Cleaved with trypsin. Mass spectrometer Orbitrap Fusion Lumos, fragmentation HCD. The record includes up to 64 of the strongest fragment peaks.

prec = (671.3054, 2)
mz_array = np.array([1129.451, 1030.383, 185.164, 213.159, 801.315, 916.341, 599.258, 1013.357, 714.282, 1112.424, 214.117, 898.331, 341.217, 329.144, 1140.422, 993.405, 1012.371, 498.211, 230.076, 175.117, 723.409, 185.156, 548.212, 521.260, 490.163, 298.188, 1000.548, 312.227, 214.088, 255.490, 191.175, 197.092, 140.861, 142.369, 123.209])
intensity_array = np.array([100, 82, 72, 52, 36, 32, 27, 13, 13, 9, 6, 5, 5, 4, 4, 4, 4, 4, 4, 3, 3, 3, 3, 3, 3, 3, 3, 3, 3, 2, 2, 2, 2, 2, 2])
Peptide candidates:
1. VIVNDSDTC[+57.0215]YR 0.99
Mass error: -5.1 ppm | Cleavages seen: 8 of 10 | Residues the ladder does not order: V1-I2, C9-Y10
Annotated peaks:
mz,ion
175.117,y1
185.164,a2
213.159,b2
214.117,int. VN
230.076,int. ND
312.227,b3
329.144,int. VND
498.211,y3
599.258,y4
714.282,y5
801.315,y6
898.331,y7-H2O
916.341,y7
1012.371,y8-H2O
1013.357,y8-NH3
1030.383,y8
1112.424,y9-NH3
1129.451,y9